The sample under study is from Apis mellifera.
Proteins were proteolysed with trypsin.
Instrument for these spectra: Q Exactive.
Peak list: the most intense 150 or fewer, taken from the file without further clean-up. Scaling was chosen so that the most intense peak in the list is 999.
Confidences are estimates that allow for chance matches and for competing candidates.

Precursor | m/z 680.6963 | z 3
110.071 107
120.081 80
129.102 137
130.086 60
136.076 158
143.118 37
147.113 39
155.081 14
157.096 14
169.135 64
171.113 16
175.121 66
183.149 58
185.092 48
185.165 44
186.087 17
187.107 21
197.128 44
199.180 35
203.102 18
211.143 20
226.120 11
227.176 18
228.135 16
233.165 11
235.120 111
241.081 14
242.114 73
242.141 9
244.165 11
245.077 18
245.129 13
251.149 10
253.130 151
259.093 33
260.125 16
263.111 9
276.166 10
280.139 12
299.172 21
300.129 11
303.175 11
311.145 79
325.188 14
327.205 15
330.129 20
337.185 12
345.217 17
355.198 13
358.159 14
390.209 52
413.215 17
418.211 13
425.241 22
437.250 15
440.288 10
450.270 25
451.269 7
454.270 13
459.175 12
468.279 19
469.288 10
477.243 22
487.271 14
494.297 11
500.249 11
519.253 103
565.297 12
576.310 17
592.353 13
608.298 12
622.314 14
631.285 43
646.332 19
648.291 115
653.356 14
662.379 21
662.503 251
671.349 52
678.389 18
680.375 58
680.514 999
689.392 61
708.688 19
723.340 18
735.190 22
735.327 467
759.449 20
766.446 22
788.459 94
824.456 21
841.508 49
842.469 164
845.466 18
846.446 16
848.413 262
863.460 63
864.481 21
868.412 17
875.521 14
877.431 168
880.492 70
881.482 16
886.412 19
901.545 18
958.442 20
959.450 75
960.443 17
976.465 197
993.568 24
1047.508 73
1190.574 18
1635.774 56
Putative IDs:
#1 IGPSILNANLAQLSEESQR: 99%
Modifications: none | Chemical formula: C86H146N26O31 | Theoretical neutral mass: 2039.0647 Da | Intensity explained: 31% | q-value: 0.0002 | Protein: Ribulose-phosphate 3-epimerase (LOC107965225, A0A7M7MRC6) | Location: 9-27 | Protein's organism: Apis mellifera | Precursor neutral mass: 2039.067 Da | Order taken from the database: I1-G2, P3-S4, L6-A8
Matched peaks:
* 143.118 = a2
* 171.113 = b2
* 175.121 = y1
* 242.114 = internal GPS
* 299.172 = internal LNA
* 300.129 = internal NAN
* 303.175 = y2
* 327.205 = a4
* 337.185 = b4-18
* 355.198 = b4
* 390.209 = y3
* 413.215 = internal LNAN
* 440.288 = a5
* 450.270 = b5-18
* 451.269 = b5-18 iso1
* 468.279 = b5
* 519.253 = y4
* 648.291 = y5
* 678.389 = b7-17
* 735.327 = y6
* 766.446 = b8
* 848.413 = y7
* 863.460 = b9-17
* 880.492 = b9
* 959.450 = y8-17
* 976.465 = y8
* 993.568 = b10
* 1047.508 = y9